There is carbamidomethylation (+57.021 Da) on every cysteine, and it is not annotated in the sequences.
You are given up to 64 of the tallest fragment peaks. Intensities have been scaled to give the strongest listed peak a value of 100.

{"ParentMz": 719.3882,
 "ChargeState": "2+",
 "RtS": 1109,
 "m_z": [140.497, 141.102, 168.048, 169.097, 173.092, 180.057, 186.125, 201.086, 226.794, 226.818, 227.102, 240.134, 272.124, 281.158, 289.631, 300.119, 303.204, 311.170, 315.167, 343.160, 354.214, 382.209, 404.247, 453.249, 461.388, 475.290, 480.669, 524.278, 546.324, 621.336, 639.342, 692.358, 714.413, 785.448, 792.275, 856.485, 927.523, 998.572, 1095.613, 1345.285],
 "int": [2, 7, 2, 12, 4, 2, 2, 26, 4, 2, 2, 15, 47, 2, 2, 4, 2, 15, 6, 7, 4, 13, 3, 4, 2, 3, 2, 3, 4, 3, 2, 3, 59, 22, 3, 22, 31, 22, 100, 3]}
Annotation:
- int AP-28, 141.102
- int AP, 169.097
- a2, 173.092
- b2, 201.086
- int AAP, 240.134
- b3, 272.124
- y3, 303.204
- int AAPA, 311.170
- a4, 315.167
- b4, 343.160
- int PAAAA, 382.209
- y4, 404.247
- y5, 475.290
- y6, 546.324
- y8, 714.413
- y9, 785.448
- y10, 856.485
- y11, 927.523
- y13, 1095.613
Candidate: AEAAPAAAAPAAATGVK (confidence 99%)
Mods: none
Elemental formula: C62H104N18O21
Calculated monoisotopic mass: 1436.7623 Da
Precursor mass error: -0.3 ppm
Matched intensity: 84%
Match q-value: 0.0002

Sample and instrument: The sample under study is from Salmonella enterica subsp. enterica serovar Typhimurium str. SL1344. Sample details: strain: SL1344; material: membrane protein pull-down; genotype: deletion of PBP3SAL; medium: LB pH 4.6; time: mid-exponential phase; extract: NP-40 solubilised membrane proteins. Enzyme: trypsin. Spectra from Orbitrap Exploris 240.